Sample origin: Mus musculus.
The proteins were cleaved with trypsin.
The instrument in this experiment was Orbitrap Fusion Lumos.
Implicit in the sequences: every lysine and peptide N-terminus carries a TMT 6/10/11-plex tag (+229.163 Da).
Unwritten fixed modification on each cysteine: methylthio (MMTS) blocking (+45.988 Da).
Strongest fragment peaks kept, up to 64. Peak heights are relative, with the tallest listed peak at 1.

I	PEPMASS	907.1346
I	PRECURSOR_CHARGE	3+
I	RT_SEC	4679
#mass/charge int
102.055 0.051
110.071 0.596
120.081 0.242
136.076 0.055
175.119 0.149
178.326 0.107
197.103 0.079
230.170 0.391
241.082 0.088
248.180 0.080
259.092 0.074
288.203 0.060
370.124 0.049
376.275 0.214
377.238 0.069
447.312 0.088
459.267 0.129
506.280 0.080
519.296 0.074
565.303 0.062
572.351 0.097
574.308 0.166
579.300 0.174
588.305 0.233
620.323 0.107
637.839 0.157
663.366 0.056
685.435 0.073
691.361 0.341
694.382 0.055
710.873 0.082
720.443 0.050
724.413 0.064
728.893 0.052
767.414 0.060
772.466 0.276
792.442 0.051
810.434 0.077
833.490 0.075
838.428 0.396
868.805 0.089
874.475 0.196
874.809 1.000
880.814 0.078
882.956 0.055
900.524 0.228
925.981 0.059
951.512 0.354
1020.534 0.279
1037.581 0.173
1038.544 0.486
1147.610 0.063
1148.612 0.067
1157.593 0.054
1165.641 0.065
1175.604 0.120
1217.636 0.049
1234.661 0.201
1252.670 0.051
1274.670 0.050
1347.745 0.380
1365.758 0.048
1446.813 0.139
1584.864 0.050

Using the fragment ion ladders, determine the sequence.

The precursor's neutral mass is 2718.382 Da, given m/z 907.1346 and charge 3+.

y ladder, starting at 19.018 for water plus a proton, read from the C-terminus:
y1 175.119: +156.101 = R
y2 288.203: +113.084 = L/I
y4 459.267: +171.064 = perhaps G + N (order unknown)
y5 572.351: +113.084 = L/I
y6 685.435: +113.084 = L/I
y7 772.466: +87.031 = S
y8 900.524: +128.058 = Q
y9 1037.581: +137.057 = H
y10 1165.641: +128.060 = Q
What is left from the last y ion to MH+: 1553.75 = a gap, left open

b series (read from the N-terminus; start 1.007, a proton):
b1 377.238: +376.231 = F with the terminal +229.16
b2 506.280: +129.042 = E
b3 620.323: +114.043 = N
b4 691.361: +71.038 = A
b5 838.428: +147.067 = F
b6 951.512: +113.084 = L/I
b7 1038.544: +87.032 = S
b8 1175.604: +137.060 = H
b9 1274.670: +99.066 = V

Across the two ladders, b 1274.670 to the complement of y 1165.641: 280.09 = a gap, left open

These singly charged ions give only part of the sequence: FENAFLSHV[280.09]QHQSLL[171.064]LR. Read L as L or I.

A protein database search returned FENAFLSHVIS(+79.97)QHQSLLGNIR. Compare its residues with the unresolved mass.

The gap of 280.09 is IS(+79.97), calculated 280.082.
The gap of 171.064 is GN, calculated 171.064.
The peptide's calculated mass is 2718.385 Da.

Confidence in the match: secure
Fragment matches: 102.055: immonium E, 110.071: immonium H, 120.081: immonium F, 175.119: y1, 230.170: cleaved tag, 288.203: y2, 377.238: b1, 459.267: y4, 506.280: b2, 519.296: y9^2, 572.351: y5, 579.300: b8-18^2, 588.305: b8^2, 620.323: b3, 637.839: b9^2, 663.366: a4, 685.435: y6, 691.361: b4, 694.382: b10^2, 728.893: b11-98^2, 772.466: y7, 792.442: y14-98^2, 810.434: a5, 838.428: b5, 874.475: precursor-98^3, 900.524: y8, 951.512: b6, 1020.534: b7-18, 1037.581: y9, 1038.544: b7, 1147.610: a8, 1148.612: y10-17, 1157.593: b8-18, 1165.641: y10, 1175.604: b8, 1234.661: y11-98, 1274.670: b9, 1347.745: y12-98, 1446.813: y13-98